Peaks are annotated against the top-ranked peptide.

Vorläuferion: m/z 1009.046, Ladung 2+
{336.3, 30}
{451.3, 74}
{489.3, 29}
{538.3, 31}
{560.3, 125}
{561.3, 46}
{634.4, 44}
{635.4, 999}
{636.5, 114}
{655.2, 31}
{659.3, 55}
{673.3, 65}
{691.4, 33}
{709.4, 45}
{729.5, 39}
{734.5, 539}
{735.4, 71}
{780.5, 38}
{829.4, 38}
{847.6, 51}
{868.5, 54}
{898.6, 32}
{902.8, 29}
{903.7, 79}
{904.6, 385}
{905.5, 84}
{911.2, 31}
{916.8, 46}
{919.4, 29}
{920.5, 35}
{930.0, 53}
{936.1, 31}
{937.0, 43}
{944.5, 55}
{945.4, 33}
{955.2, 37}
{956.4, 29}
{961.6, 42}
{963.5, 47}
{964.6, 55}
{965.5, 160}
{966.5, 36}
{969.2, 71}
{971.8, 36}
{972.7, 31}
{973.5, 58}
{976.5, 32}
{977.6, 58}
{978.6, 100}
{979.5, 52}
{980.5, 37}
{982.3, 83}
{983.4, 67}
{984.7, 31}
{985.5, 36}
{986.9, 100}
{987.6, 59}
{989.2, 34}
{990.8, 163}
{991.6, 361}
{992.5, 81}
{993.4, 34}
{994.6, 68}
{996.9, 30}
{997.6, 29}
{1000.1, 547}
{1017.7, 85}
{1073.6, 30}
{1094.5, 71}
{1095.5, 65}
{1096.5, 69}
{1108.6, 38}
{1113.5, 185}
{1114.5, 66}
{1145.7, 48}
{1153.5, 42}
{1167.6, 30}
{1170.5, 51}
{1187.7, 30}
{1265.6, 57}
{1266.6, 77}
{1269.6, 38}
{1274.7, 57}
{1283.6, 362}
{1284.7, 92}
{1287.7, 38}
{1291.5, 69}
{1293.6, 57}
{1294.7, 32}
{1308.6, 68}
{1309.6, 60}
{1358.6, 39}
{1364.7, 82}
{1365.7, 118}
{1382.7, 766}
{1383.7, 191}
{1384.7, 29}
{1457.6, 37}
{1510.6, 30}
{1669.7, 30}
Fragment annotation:
  451.3 y1 +K(+304.21)
  538.3 y2 +S
  635.4 y3 +P
  734.5 y4 +V
  847.6 y5 +I
  904.6 y6 +G
  1017.7 y7 +I
  1145.7 y8 +Q
  1274.7 y9 +E
  1113.5 b10
  1170.5 b11 +G
  1283.6 b12 +I
  1382.7 b13 +V
  982.3 b9-H2O
  1096.5 b10-NH3
  1153.5 b11-NH3
  1265.6 b12-H2O
  1266.6 b12-NH3
  1364.7 b13-H2O
  1365.7 b13-NH3
  1000.1 precursor-H2O++
  636.5 y3 isotope
  735.4 y4 isotope
  905.5 y6 isotope
  1114.5 b10 isotope
  1284.7 b12 isotope
  1383.7 b13 isotope
Putative peptide: VLGDNEDEQIGIVPSK(+304.21)
Assignment confidence: secure
Runners-up: none close
Modified residues: a TMTpro tag on K16; Bonds covered: 9 of 15; Observed mass: 2016.077 Da

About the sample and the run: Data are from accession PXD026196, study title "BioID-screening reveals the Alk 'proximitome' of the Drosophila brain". The biological source of the sample is Drosophila melanogaster. Conditions of this sample: material: larval brain; extract: streptavidin pull-down of biotinylated proteins. Protease for the digest: trypsin. These are CID spectra acquired on Orbitrap Fusion Lumos. Fragments were measured at unit resolution, so match them within 0.5 m/z.